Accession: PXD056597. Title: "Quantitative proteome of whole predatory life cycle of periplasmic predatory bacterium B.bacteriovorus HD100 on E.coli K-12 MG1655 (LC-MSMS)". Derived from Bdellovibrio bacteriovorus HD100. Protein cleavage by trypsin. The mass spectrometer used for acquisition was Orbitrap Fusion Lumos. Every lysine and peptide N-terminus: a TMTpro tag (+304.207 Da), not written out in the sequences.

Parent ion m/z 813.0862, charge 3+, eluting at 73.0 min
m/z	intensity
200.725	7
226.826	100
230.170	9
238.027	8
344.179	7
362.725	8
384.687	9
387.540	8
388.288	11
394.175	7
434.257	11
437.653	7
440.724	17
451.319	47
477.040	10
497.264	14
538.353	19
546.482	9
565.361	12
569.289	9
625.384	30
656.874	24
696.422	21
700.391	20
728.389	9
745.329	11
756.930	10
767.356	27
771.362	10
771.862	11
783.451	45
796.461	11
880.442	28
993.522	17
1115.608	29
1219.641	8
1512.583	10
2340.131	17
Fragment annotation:
* 434.257 = b1
* 451.319 = y1
* 538.353 = y2
* 625.384 = y3
* 696.422 = y4
* 767.356 = b4
* 783.451 = y5
* 880.442 = b5
* 993.522 = b6
Call: EM(+15.99)GELLSSMNEISASSK [0.99]
Mods: oxidation on M2
Monoisotopic mass: 2436.2373 Da
Mass error: -0.2 ppm
Explained intensity: 37%
Bonds covered: 9 of 16
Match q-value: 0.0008
Species: Bdellovibrio bacteriovorus
Precursor neutral mass: 2436.237 Da
Order not shown by the fragments: M2-E4, S7-I12